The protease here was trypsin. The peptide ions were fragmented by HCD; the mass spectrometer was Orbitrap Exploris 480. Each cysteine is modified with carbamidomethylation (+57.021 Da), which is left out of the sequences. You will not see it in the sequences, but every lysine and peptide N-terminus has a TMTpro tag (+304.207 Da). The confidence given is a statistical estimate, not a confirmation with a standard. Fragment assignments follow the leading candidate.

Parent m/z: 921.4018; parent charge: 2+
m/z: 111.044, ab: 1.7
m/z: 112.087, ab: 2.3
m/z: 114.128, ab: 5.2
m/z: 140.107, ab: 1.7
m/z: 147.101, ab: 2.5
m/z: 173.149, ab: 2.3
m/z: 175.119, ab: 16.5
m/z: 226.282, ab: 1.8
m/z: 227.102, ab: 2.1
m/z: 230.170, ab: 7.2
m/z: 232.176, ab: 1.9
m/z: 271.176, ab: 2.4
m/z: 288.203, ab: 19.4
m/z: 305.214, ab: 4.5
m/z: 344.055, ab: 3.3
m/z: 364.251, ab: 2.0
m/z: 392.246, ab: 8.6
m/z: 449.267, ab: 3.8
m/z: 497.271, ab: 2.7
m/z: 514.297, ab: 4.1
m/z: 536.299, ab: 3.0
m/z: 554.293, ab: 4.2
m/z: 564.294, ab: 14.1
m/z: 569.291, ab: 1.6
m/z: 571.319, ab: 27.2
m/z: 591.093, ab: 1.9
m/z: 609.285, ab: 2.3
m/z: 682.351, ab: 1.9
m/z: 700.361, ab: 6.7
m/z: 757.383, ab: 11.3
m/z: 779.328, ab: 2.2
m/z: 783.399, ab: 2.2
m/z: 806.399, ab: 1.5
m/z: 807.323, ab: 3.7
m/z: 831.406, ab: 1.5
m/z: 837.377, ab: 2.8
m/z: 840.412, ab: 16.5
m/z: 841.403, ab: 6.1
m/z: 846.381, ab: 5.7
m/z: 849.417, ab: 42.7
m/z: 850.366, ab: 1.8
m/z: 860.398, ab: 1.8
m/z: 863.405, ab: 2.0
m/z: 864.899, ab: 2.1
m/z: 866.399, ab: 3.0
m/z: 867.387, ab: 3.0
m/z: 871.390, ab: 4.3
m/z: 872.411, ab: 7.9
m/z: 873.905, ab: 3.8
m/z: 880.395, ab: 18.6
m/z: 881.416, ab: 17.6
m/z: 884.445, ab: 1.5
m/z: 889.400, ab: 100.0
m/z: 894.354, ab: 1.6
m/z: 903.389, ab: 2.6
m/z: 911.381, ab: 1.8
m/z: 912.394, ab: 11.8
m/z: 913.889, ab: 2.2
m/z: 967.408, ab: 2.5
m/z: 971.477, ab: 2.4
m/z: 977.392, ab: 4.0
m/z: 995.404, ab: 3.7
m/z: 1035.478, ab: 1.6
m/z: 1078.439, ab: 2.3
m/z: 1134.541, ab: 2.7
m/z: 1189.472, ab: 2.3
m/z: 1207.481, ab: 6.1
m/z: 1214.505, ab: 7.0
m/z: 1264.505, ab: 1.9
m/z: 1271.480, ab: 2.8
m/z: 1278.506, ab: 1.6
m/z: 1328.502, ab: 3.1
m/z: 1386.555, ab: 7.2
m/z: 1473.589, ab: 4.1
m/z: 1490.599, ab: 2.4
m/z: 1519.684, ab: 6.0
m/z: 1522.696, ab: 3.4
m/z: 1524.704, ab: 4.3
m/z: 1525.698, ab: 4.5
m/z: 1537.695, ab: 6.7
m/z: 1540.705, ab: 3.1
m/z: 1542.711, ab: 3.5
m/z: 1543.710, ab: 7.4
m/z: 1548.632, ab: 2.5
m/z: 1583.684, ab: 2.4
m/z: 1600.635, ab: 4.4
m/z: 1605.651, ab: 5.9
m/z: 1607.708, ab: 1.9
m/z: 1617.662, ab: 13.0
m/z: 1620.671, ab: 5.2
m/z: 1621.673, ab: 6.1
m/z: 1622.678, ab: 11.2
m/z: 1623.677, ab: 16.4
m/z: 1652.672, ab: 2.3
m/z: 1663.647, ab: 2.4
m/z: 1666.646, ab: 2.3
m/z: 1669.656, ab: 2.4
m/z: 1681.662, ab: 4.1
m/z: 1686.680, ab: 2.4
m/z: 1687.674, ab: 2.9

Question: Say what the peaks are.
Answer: 175.119 [y1]; 288.203 [y2]; 514.297 [y4]; 571.319 [y5]; 700.361 [y6]; 1035.478 [y9]; 1278.506 [y10]; 392.246 [b1]; 449.267 [b2]; 564.294 [b3]; 807.323 [b4]; 894.354 [b5]; 995.404 [b6]; 1271.480 [b8]; 1328.502 [b9]; 271.176 [y2-17]; 497.271 [y4-17]; 554.293 [y5-17]; 682.351 [y6-18]; 783.399 [y7-64]; 884.445 [y8-64]; 971.477 [y9-64]; 1214.505 [y10-64]; 1386.555 [y12-64]; 977.392 [b6-18]; 1078.439 [b7-64]; 1207.481 [b8-64]; 1264.505 [b9-64]; 1490.599 [b11-64]; 364.251 [a1]; 536.299 [a3]; 779.328 [a4]; 967.408 [a6]; 872.411 [parent-98^2]; 889.400 [parent-64^2]; 912.394 [parent-18^2]; 112.087 [imm(R-17)]; 305.214 [intact tag]

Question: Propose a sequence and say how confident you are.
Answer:
1) SGDY[Phospho]STM[Oxidation]EGPELR | confident, 99%

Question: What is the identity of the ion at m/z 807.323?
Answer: m/z: 807.323 | Ion: b4 | Description: the first 4 residues (SGDY), charge 1+

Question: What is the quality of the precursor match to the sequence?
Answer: Theoretical m/z = 921.4010, thus error = +0.8 ppm.